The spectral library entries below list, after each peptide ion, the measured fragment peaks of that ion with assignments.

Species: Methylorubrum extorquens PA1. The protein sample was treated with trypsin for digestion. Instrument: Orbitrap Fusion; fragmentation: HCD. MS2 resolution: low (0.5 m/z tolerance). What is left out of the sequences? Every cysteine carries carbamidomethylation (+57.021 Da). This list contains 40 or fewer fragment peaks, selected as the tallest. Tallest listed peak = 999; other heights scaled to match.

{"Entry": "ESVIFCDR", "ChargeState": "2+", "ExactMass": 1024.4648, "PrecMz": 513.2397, "peak_list": [[120.20, 28, "immonium F"], [171.17, 63], [175.09, 80, "y1"], [181.23, 27], [185.21, 119], [186.22, 23], [189.07, 30, "a2"], [199.06, 149, "b2-H2O"], [213.21, 53], [217.10, 82, "b2"], [233.20, 29], [240.14, 32], [252.14, 68], [261.12, 32], [270.08, 35], [280.09, 66], [290.12, 49, "y2"], [298.05, 169, "b3-H2O"], [299.03, 47], [316.10, 82, "b3"], [355.60, 44], [383.27, 82], [411.08, 33], [433.36, 33], [450.13, 323, "y3"], [451.17, 29, "y3 13C"], [506.36, 24], [580.33, 36], [584.79, 98], [585.45, 39], [597.30, 999, "y4"], [598.19, 164, "y4 13C"], [599.23, 87], [600.46, 29], [670.03, 22], [710.37, 350, "y5"], [711.41, 56, "y5 13C"], [713.43, 39], [809.58, 99, "y6"], [810.52, 28, "y6 13C"]]}
Estimated probability: 99%

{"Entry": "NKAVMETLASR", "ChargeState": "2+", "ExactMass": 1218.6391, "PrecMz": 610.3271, "peak_list": [[129.14, 567], [130.17, 113], [184.07, 142], [198.15, 174], [209.14, 375], [221.11, 110], [226.06, 282], [243.22, 420, "b2"], [262.12, 113, "y2"], [279.23, 158], [296.20, 245, "b3-H2O"], [297.17, 145], [314.10, 365, "b3"], [315.49, 80], [355.15, 253], [396.17, 138], [413.24, 280, "b4"], [463.02, 115], [475.30, 208], [496.53, 80], [513.79, 136], [547.40, 277, "y5"], [553.55, 272, "y10(2+)"], [557.33, 165], [558.35, 90], [589.54, 114], [593.23, 296], [601.71, 380, "prec-H2O(2+)"], [602.40, 117], [658.57, 77, "y6-H2O"], [676.49, 240, "y6"], [803.49, 84], [807.48, 602, "y7"], [808.46, 210, "y7 13C"], [842.70, 84], [851.27, 115], [906.53, 891, "y8"], [907.53, 273, "y8 13C"], [977.63, 999, "y9"], [978.57, 289, "y9 13C"]]}
Estimated probability: 99%

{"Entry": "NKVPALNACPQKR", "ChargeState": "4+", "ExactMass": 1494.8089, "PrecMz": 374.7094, "peak_list": [[129.22, 150], [133.11, 220], [158.10, 205, "y1-NH3"], [169.14, 110], [175.12, 266, "y1"], [215.06, 83, "a2"], [226.17, 136], [228.03, 87], [243.15, 220, "b2"], [247.15, 88], [264.63, 187, "y4(2+)"], [303.17, 116, "y2"], [307.17, 104], [324.17, 170, "b3-H2O"], [325.15, 141], [335.46, 113], [336.33, 138], [340.02, 139], [342.19, 569, "b3"], [343.26, 137], [344.72, 244, "y5(2+)"], [346.04, 117], [355.84, 86], [356.87, 109], [380.27, 184, "y6(2+)"], [385.32, 91], [396.29, 94], [411.18, 168], [428.85, 281], [437.39, 291, "y7(2+)"], [439.21, 116, "b4"], [492.31, 93, "b5-H2O"], [493.45, 245], [510.33, 524, "b5"], [511.28, 205], [528.31, 999, "y4"], [529.32, 342], [688.40, 334, "y5"], [689.48, 108, "y5 13C"], [759.46, 117, "y6"]]}
Estimated probability: 99%

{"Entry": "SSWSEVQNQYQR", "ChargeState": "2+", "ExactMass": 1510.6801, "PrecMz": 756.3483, "peak_list": [[130.20, 153], [159.06, 999, "immonium W"], [160.05, 186], [175.10, 249, "b2 or y1"], [226.05, 124], [274.16, 224], [303.12, 259, "y2"], [304.15, 141], [316.33, 130], [343.06, 449, "b3-H2O"], [344.01, 137], [361.02, 167], [403.18, 136], [426.28, 115], [430.28, 187, "b4-H2O"], [448.43, 99], [466.27, 450, "y3"], [467.13, 119, "y3 13C"], [482.55, 159], [532.22, 155], [541.39, 207], [558.83, 145], [594.35, 183, "y4"], [595.36, 123], [633.24, 103], [708.41, 456, "y5"], [709.34, 324], [801.48, 129], [819.47, 164, "y6-NH3"], [820.54, 163], [836.58, 642, "y6"], [837.42, 362, "y6 13C"], [845.25, 130], [880.52, 101], [935.55, 284, "y7"], [936.52, 404], [1064.52, 113, "y8"], [1065.67, 321], [1151.63, 266, "y9"], [1152.51, 273]]}
Estimated probability: 99%